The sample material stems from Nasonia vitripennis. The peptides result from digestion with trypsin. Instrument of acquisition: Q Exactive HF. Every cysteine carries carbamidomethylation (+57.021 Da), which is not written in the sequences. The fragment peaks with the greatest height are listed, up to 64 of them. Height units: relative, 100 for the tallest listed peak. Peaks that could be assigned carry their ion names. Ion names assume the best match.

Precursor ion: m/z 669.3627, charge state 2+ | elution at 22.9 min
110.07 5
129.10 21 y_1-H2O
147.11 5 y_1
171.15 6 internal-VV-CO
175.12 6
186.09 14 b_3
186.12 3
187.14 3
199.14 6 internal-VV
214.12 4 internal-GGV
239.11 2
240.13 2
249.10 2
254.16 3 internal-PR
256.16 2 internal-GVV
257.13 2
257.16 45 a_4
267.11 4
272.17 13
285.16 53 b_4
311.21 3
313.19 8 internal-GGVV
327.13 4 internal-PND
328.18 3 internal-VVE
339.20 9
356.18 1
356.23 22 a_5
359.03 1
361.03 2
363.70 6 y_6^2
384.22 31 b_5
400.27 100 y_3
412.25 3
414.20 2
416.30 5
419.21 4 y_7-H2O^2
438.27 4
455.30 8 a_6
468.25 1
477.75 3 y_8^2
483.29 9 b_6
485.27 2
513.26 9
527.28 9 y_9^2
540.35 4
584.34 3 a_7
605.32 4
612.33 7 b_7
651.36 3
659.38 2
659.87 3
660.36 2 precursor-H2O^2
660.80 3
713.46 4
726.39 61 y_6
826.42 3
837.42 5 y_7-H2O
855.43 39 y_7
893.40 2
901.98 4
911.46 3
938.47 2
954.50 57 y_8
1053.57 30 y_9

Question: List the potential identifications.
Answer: AGGVVVEPNDPRK
Estimated probability: 0.99
Competing matches: n/a